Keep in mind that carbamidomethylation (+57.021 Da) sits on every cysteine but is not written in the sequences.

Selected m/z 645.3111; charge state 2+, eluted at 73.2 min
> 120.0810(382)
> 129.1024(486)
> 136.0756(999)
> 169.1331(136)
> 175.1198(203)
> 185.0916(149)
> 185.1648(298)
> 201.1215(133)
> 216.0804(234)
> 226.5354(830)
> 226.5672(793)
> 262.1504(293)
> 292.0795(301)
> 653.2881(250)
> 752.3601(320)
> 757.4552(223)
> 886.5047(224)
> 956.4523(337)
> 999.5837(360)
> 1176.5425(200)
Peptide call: IGYGFVEFDSR, 99%
Mods: none
Theoretical neutral mass: 1288.6088 Da
Precursor mass error: -0.9 ppm
Matched intensity: 42%
Bond coverage: 6 of 10
From protein: RNA-binding domain-containing protein (FOMPIDRAFT_1022013, S8EJI9)
Residues: 123-133
Fragment assignments: 136.0756 (imm Y) | 120.0810 (imm F) | 956.4523 (y(8)) | 752.3601 (y(6)) | 262.1504 (y(2)) | 653.2881 (y(5)) | 175.1198 (y(1)) | 1176.5425 (y(10))

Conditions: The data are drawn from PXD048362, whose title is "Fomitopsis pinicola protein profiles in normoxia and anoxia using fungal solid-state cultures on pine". Taxon: Fomitopsis pinicola. The sample was digested using trypsin. Acquired on Orbitrap Exploris 480.